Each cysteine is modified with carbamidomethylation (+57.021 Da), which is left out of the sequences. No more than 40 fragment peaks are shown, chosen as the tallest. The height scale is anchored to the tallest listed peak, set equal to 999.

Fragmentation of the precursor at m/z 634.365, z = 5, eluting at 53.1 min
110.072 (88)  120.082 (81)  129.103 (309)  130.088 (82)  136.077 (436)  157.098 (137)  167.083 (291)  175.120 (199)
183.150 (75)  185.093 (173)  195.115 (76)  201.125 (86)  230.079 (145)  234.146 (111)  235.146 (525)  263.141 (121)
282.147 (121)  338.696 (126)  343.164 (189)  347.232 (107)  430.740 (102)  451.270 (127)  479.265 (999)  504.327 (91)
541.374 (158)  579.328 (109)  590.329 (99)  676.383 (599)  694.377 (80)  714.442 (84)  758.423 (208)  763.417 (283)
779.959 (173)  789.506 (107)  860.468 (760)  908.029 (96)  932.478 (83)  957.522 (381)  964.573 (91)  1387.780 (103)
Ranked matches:
* KPLKDGNTYTVAVKSVILPSVPPSPQYIR | probable, 90%
Modified residues: none
Intensity explained: 64%
From protein: Acetyl-coenzyme A thioesterase (ACOT12, Q8WYK0)
Residues whose order the peaks leave open: K1-V13, K14-I17, P19-V21, Y27-I28
What each peak is: y1 at 175.120, y3 at 451.270, y4 at 579.328, y5 at 676.383, y5(2+) at 338.696, y6 at 763.417, y7 at 860.468, y7(2+) at 430.740, y8 at 957.522, y8(2+) at 479.265, b13 at 1387.780, b17(2+) at 908.029, b18(2+) at 964.573, internal PS-28 at 157.098, internal PS-18 at 167.083, internal PS at 185.093, internal PP at 195.115, internal TV at 201.125, internal PPS at 282.147, imm(Y) at 136.077

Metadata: Sample species: Homo sapiens. The proteins had been digested by trypsin. Fragmented using HCD.